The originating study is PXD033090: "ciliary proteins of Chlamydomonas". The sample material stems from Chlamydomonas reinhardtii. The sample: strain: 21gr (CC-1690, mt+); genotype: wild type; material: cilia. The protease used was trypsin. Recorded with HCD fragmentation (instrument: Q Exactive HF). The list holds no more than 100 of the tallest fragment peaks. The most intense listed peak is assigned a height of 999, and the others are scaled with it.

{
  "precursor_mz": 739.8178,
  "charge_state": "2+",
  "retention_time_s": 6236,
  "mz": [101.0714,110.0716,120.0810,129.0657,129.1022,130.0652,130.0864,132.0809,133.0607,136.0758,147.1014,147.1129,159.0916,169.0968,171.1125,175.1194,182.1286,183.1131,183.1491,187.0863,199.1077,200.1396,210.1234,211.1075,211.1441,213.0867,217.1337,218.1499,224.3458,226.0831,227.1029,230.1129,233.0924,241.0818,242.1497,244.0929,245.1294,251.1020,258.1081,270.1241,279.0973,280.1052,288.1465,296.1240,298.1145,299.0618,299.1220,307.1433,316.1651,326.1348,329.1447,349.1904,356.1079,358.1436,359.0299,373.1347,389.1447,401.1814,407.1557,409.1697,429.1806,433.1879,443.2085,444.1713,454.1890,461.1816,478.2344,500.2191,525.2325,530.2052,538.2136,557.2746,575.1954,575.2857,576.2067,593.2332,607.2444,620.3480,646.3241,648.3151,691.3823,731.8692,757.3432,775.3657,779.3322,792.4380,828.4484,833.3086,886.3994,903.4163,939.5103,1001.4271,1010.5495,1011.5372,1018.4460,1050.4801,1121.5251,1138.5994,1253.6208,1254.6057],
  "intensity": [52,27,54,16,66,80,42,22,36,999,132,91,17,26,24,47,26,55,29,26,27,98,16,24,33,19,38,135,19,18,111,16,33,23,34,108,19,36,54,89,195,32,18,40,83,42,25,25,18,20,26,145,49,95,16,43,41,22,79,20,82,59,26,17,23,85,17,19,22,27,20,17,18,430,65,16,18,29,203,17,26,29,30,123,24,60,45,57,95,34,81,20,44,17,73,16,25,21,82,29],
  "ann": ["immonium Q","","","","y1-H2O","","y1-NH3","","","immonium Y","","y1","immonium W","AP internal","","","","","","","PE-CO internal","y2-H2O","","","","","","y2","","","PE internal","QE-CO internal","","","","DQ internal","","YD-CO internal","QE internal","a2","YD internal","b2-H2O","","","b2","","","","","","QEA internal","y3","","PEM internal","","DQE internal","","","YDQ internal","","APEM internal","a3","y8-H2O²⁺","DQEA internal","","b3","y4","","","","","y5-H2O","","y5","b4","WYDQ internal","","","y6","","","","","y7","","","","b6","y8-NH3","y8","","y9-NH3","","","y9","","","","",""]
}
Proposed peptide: [Gln->pyro-Glu]-QWYDQEAPEMAK (prob. 99%)
Elemental formula: C66H91N15O22S | Calculated mass: 1477.6184 Da | Mass error: +1.8 ppm | Bonds covered: 10 of 11 | Observed mass: 1477.621 Da | Residues whose order the peaks leave open: Q1-W2